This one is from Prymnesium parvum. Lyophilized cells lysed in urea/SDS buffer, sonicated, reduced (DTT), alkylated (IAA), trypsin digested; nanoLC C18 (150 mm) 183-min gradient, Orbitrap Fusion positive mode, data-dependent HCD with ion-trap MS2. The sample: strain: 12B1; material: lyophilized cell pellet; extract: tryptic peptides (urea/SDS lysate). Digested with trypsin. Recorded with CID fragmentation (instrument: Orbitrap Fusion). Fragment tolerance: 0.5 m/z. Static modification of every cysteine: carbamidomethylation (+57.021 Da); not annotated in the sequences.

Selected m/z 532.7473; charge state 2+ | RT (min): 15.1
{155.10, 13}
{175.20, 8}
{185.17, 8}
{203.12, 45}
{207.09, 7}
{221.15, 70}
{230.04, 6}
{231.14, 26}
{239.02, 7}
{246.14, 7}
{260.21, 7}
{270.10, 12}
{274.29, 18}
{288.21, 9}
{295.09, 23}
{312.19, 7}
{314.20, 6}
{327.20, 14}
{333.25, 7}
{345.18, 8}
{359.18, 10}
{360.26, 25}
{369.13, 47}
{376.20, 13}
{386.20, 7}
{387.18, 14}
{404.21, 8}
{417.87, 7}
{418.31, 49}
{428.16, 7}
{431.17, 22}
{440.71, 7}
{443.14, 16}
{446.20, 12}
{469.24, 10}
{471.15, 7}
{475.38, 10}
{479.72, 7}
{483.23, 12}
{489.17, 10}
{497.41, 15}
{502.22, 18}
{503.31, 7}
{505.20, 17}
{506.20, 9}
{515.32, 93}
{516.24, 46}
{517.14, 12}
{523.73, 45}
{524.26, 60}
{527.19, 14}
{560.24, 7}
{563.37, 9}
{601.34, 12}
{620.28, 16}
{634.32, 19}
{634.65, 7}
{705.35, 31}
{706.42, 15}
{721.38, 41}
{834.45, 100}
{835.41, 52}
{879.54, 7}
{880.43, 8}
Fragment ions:
| m/z | ion |
|---|---|
| 203.12 | a2 |
| 231.14 | b2 |
| 359.18 | y3-NH3 |
| 360.26 | b3 |
| 376.20 | y3 |
| 417.87 | y7²⁺ |
| 431.17 | b4 |
| 483.23 | y8²⁺ |
| 505.20 | y4 |
| 523.73 | precursor-H2O²⁺ |
| 560.24 | b5 |
| 634.32 | y5 |
| 705.35 | y6 |
| 706.42 | y6 isotope |
| 834.45 | y7 |
| 835.41 | y7 isotope |
Candidate sequences:
1. VMEAEETQK (99%)
Elemental formula: C43H73N11O18S; Matched intensity: 35%; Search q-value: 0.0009; Order not fixed by the main ion series: T7-K9